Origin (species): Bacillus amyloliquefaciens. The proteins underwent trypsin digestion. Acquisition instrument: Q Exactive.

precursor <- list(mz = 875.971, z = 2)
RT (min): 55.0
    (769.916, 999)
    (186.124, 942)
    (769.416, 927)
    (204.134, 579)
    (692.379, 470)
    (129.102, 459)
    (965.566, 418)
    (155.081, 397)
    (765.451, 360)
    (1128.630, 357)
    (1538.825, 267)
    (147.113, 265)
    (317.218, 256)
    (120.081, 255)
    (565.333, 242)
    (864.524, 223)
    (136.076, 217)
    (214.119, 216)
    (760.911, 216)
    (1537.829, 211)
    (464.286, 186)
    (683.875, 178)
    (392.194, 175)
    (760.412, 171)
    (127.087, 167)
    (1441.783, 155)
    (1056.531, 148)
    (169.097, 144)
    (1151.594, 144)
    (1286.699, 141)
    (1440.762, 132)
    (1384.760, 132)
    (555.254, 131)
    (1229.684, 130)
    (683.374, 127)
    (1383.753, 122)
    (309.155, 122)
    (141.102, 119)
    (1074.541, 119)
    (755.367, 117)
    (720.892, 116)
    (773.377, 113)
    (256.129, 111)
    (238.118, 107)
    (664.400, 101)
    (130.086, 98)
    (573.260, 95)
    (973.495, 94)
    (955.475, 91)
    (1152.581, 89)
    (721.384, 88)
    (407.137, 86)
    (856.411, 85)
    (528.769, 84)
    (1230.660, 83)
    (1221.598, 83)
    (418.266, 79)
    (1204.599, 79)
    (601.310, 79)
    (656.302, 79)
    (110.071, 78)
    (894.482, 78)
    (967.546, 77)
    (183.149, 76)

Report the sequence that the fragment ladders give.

The neutral mass of the precursor (m/z 875.971, 2+) is 1749.927 Da.

The y series is read from the C-terminus and starts from water plus a proton (19.018):
y1 147.113: +128.095 = K
y2 204.134: +57.021 = G
y3 317.218: +113.084 = L/I
y4 464.286: +147.068 = F
y5 565.333: +101.047 = T
y6 664.400: +99.067 = V
y7 765.451: +101.051 = T
y8 864.524: +99.073 = V
y9 965.566: +101.042 = T
y10 1128.630: +163.064 = Y
y11 1229.684: +101.054 = T
y12 1286.699: +57.015 = G
y13 1383.753: +97.054 = P
y14 1440.762: +57.009 = G
y15 1537.829: +97.067 = P
Step from the final y ion to the whole peptide (MH+): 213.11 = a gap, perhaps G + R, or N + V

Together the steps give [gap 213.11]PGPGTYTVTVTFLGK, with each open stretch written as its mass. Leu and Ile weigh the same, so both are written L.

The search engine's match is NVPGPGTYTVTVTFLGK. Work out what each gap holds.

NV accounts for the 213.11 gap (calc. 213.111).
Its calculated mass is 1749.930 Da, and the precursor gives 1749.927.

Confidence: 99%
Interpreted peaks: {"147.113": "y1", "204.134": "y2", "317.218": "y3", "464.286": "y4", "565.333": "y5", "664.400": "y6", "765.451": "y7", "864.524": "y8", "965.566": "y9", "1128.630": "y10", "1229.684": "y11", "1286.699": "y12", "1383.753": "y13", "692.379": "y13(2+)", "1440.762": "y14", "720.892": "y14(2+)", "1537.829": "y15", "769.416": "y15(2+)", "214.119": "b2", "129.102": "y1-H2O", "130.086": "y1-NH3", "683.374": "y13-H2O(2+)", "760.412": "y15-H2O(2+)", "186.124": "a2", "127.087": "int PG-CO", "155.081": "int PG", "238.118": "int PGT-H2O", "256.129": "int PGT", "309.155": "int PGPG", "120.081": "imm. F", "136.076": "imm. Y", "683.875": "y13-H2O(2+) 13C", "760.911": "y15-H2O(2+) 13C", "769.916": "y15(2+) 13C", "1384.760": "y13 13C", "1538.825": "y15 13C"}